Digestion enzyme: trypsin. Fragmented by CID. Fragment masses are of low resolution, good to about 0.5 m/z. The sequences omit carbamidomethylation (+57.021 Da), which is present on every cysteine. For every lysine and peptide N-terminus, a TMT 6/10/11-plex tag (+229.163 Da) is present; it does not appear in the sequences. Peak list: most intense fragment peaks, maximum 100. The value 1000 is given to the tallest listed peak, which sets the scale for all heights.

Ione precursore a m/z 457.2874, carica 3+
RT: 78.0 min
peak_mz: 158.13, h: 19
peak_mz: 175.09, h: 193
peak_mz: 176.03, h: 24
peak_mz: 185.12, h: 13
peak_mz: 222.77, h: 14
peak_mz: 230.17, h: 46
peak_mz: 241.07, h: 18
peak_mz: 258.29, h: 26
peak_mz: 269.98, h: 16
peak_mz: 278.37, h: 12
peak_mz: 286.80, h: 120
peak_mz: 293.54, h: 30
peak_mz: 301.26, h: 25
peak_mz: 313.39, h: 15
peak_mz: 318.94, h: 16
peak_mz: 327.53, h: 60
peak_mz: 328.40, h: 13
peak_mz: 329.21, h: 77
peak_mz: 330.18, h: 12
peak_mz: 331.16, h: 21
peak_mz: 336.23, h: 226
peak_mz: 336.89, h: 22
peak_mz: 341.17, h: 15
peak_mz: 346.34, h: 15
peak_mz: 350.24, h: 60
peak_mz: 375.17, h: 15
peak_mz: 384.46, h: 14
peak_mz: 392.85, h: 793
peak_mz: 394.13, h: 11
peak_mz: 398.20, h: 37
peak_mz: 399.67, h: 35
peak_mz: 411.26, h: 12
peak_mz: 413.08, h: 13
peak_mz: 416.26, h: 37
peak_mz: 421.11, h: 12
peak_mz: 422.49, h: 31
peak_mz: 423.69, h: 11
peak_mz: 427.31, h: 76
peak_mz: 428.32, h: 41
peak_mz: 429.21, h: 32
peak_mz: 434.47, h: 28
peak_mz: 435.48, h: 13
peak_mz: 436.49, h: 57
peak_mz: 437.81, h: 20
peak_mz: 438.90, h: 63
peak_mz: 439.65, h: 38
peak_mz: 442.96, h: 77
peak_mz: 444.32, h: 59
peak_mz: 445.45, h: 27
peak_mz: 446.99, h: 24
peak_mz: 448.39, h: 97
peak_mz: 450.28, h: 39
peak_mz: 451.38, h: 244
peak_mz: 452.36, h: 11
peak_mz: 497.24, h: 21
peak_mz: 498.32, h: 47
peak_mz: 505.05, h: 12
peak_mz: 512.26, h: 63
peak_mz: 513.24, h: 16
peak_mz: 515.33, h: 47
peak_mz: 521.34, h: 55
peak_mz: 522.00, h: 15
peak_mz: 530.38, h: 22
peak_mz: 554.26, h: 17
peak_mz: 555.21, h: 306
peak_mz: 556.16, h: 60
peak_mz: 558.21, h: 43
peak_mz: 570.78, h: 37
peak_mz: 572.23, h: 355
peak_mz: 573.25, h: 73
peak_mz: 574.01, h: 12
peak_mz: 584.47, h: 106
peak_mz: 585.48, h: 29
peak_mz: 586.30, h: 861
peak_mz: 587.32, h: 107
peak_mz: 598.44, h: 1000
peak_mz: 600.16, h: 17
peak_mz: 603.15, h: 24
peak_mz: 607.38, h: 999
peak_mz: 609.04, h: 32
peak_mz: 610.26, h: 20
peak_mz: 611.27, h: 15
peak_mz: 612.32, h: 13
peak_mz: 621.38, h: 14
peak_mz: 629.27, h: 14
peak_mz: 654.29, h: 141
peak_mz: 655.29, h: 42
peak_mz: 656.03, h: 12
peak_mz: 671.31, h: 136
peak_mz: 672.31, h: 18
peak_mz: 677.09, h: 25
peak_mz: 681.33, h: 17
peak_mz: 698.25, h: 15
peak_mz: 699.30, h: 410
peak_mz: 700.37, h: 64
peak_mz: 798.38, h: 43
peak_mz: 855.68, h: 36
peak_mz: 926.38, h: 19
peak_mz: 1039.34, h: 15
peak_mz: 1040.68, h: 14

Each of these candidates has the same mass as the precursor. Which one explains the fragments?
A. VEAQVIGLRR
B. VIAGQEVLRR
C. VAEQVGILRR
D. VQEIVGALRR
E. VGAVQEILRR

D
Per candidate, the matched b and y ions number 10 for A, 15 for B, 10 for C, 20 for D and 10 for E.

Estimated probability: 0.99
Peak labels:
175.09: y1
286.80: y5++
301.26: a1
329.21: b1
331.16: y2
336.23: y6++
392.85: y7++
399.67: b5++
444.32: y3
448.39: y8-H2O++
451.38: precursor-H2O+++
497.24: y4-H2O
515.33: y4
521.34: y9++
558.21: a3
572.23: y5
573.25: y5 iso1
586.30: b3
587.32: b3 iso1
598.44: b9++
654.29: y6-NH3
655.29: y6-NH3 iso1
671.31: y6
672.31: y6 iso1
699.30: b4
700.37: b4 iso1
798.38: b5